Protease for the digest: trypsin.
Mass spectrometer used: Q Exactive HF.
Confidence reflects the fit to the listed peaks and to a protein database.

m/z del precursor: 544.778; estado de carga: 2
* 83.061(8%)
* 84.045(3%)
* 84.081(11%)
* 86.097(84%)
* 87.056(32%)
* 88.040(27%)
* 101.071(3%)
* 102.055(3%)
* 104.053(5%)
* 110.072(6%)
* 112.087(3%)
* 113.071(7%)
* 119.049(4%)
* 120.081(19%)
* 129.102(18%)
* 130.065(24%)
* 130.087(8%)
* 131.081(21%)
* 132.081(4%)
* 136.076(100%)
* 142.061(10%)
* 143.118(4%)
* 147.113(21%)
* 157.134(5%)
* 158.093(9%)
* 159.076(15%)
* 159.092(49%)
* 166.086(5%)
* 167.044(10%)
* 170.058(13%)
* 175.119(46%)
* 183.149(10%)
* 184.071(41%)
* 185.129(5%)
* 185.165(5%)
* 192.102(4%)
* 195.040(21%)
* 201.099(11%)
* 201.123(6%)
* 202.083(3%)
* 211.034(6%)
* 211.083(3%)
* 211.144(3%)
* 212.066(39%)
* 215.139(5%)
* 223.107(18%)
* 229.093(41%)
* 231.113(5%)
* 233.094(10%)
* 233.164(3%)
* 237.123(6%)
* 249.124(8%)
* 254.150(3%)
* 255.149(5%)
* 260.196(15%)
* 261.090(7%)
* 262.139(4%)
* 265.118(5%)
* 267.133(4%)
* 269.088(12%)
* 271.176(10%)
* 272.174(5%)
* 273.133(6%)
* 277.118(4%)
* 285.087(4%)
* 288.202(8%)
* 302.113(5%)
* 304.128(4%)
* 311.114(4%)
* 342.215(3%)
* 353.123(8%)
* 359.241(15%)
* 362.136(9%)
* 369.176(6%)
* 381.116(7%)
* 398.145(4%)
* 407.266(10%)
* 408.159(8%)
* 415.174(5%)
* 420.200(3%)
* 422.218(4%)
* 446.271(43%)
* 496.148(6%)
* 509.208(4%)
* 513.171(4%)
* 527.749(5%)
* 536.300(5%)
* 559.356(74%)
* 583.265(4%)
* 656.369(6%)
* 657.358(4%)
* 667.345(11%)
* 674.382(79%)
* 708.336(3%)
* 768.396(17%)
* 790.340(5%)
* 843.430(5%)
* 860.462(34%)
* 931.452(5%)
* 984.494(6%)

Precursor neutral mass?
By the relation M = (m/z − 1.00728) × 2, M is 1087.541 Da.

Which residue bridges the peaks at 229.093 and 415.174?
Observed 186.081, residue mass 186.079, matched to tryptophan (W).

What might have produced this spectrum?
NNWDLSALR (very high)

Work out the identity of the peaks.
| m/z | ion |
|---|---|
| 175.119 | y1 |
| 288.202 | y2 |
| 359.241 | y3 |
| 446.271 | y4 |
| 559.356 | y5 |
| 674.382 | y6 |
| 860.462 | y7 |
| 229.093 | b2 |
| 415.174 | b3 |
| 158.093 | y1-NH3 |
| 271.176 | y2-NH3 |
| 342.215 | y3-NH3 |
| 656.369 | y6-H2O |
| 657.358 | y6-NH3 |
| 843.430 | y7-NH3 |
| 422.218 | y7-NH3²⁺ |
| 211.083 | b2-H2O |
| 212.066 | b2-NH3 |
| 398.145 | b3-NH3 |
| 513.171 | b4-NH3 |
| 87.056 | a1 |
| 201.099 | a2 |
| 131.081 | SA-CO internal |
| 157.134 | AL-CO internal |
| 159.076 | SA internal |
| 185.129 | AL internal |
| 201.123 | LS internal |
| 302.113 | WD internal |
| 86.097 | imm(L/I) |
| 88.040 | imm(D) |
| 112.087 | imm(R-NH3) |
| 159.092 | imm(W) |

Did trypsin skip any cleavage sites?
No missed sites.

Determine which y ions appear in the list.
y1, y2, y3, y4, y5, y6 and y7.

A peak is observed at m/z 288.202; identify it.
The peak at m/z 288.202 is assigned to y2, which represents the last 2 residues (LR), charge 1+.

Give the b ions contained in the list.
b2 and b3.